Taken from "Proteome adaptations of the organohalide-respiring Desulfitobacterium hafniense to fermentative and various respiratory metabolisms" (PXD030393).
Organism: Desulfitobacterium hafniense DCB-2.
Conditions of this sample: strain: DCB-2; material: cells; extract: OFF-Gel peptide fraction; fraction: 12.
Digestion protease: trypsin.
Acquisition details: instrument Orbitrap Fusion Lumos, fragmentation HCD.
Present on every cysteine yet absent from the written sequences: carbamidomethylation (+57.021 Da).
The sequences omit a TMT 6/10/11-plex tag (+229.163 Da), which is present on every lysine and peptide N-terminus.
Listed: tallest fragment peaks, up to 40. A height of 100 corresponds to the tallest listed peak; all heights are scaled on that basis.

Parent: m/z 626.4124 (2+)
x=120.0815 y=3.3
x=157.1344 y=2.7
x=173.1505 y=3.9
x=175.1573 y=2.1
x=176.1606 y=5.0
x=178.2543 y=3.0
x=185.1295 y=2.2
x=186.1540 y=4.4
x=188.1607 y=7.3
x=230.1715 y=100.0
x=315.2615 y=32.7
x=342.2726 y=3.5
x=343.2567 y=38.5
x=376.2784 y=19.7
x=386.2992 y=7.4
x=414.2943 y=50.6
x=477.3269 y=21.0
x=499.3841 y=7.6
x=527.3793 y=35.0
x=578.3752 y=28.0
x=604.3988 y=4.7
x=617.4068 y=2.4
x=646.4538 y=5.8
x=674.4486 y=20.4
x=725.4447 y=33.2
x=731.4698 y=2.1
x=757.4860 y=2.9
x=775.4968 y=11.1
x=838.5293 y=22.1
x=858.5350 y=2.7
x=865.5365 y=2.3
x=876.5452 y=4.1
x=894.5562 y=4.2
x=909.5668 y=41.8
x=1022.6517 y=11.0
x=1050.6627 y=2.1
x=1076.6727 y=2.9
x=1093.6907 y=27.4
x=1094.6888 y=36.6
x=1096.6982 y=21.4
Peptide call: IALFTTK
P(correct): 99%
Runners-up: none found
Molecular formula: C54[13C]8H104N10[15N]2O14; Calculated monoisotopic mass: 1250.8004 Da; Mass error: +7.9 ppm; Explained intensity: 78%; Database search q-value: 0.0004; Protein: Uncharacterized protein (Dhaf_3710, B8FRG6); Protein positions: 94-100; Organism: Desulfitobacterium hafniense; Measured neutral mass: 1250.810 Da; Residues whose order the peaks leave open: none
Peak annotations: imm F 120.0815, AL-CO internal 157.1344, AL internal 185.1295, intact tag 230.1715, a1 315.2615, b1 343.2567, y1 376.2784, a2 386.2992, b2 414.2943, y2 477.3269, a3 499.3841, b3 527.3793, y3 578.3752, precursor-H2O++ 617.4068, a4 646.4538, b4 674.4486, y4 725.4447, b5-H2O 757.4860, b5 775.4968, y5 838.5293, b6-H2O 858.5350, b6 876.5452, y6 909.5668